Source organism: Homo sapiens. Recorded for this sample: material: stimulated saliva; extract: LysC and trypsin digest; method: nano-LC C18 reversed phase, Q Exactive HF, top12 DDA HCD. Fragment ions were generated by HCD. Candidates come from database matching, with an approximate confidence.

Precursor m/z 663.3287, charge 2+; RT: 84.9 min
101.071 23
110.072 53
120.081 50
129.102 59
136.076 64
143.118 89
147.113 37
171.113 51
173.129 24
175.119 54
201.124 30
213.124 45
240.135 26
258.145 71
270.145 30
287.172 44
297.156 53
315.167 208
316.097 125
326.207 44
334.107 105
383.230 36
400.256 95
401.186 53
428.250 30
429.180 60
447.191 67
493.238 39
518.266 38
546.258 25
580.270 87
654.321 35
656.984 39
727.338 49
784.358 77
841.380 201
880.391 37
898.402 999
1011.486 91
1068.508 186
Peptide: SGLGIGGGFSSSSGR (confidence 0.99)
Modified residues: none
Chemical formula: C54H88N18O21
Calculated monoisotopic mass: 1324.6371 Da
Mass error: +4.3 ppm
Source protein: Keratin, type II cytoskeletal 6C (KRT6C, P48668)
Location: 519-533
Taxon: Homo sapiens
Stretches of unproven order: S1-L3, S11-G14
What each peak is: immonium F at 120.081, internal GL-CO at 143.118, internal GL at 171.113, y1 at 175.119, b3-H2O at 240.135, b3 at 258.145, a4 at 287.172, b4-H2O at 297.156, b4 at 315.167, a5 at 400.256, b5 at 428.250, y5 at 493.238, y6 at 580.270, p-H2O 2+ at 654.321, y7 at 727.338, y8 at 784.358, y9 at 841.380, y10-H2O at 880.391, y10 at 898.402, y11 at 1011.486, y12 at 1068.508